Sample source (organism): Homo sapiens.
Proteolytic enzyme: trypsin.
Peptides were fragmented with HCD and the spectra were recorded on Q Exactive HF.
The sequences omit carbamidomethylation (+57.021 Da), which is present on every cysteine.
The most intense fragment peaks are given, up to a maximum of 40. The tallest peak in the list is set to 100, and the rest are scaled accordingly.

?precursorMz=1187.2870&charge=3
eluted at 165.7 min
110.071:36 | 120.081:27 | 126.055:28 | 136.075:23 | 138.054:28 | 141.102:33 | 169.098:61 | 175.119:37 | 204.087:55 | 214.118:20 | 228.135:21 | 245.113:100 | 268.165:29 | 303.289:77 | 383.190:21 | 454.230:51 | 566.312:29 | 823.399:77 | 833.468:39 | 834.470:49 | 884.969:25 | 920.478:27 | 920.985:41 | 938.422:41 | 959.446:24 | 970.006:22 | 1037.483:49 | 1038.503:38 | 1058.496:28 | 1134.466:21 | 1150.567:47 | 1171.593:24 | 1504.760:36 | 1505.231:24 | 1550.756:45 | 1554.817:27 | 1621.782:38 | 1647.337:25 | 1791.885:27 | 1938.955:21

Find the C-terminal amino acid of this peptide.
R, arginine.

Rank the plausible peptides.
APVGEVENYVIVLTHFAVAGETILVDGVSEEFR, 0.99

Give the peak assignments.
175.119 y1, 823.399 y7, 938.422 y8, 1037.483 y9, 1150.567 y10, 1550.756 y14, 1621.782 y15, 1791.885 y17, 1938.955 y18, 1038.503 y19++, 169.098 b2, 268.165 b3, 454.230 b5, 959.446 b9, 1058.496 b10, 1171.593 b11, 884.969 b16++, 920.478 b17++, 970.006 b18++, 141.102 a2, 228.135 internal VAG, 383.190 internal PVGE, 110.071 H immonium, 120.081 F immonium, 136.075 Y immonium, 920.985 b17++ iso1

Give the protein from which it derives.
Tenascin-R (TNR, Q92752), residues 975 to 1007.

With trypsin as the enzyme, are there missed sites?
No.